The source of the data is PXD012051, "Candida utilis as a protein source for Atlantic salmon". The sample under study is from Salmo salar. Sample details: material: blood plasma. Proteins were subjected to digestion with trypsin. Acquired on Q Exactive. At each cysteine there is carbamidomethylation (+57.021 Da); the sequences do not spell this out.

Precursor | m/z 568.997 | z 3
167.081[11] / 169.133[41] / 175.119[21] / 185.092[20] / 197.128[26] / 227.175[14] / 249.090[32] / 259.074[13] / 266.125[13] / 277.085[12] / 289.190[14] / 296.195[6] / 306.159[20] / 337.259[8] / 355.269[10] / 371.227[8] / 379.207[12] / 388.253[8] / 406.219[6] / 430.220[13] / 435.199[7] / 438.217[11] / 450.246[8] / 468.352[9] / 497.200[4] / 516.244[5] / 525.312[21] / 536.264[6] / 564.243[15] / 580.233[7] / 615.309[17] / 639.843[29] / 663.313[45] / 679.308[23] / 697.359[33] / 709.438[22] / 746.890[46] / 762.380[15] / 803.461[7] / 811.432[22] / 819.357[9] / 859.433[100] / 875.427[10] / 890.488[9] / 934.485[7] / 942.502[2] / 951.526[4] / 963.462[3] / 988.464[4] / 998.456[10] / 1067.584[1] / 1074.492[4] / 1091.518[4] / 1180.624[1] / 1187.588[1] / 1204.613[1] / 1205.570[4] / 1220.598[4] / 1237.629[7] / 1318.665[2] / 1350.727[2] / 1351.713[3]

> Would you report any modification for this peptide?
No modifications to list.

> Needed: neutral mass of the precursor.
The calculation (m/z − 1.00728) × 3 returns 1703.969 Da.

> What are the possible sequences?
KLILGDNNQALHQLK
Chance of being right: 99%
Runners-up: none

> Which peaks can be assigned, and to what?
169.133 → b_3-H2O²⁺
337.259 → b_3-H2O
355.269 → b_3
371.227 → y_3-NH3
388.253 → y_3
468.352 → b_4
525.312 → y_4
709.438 → y_6
951.526 → y_8
1067.584 → b_10
1180.624 → y_10
1220.598 → y_11-NH3
1237.629 → y_11
1350.727 → y_12
Apparently also in the isolation window: M[Oxidation]EPVVEEMR (2+, m/z 568.26): y_1 175.119, b_2 277.085, y_2 306.159, y_3 435.199, y_4 564.243, y_5 663.313, y_6 762.380, y_7 859.433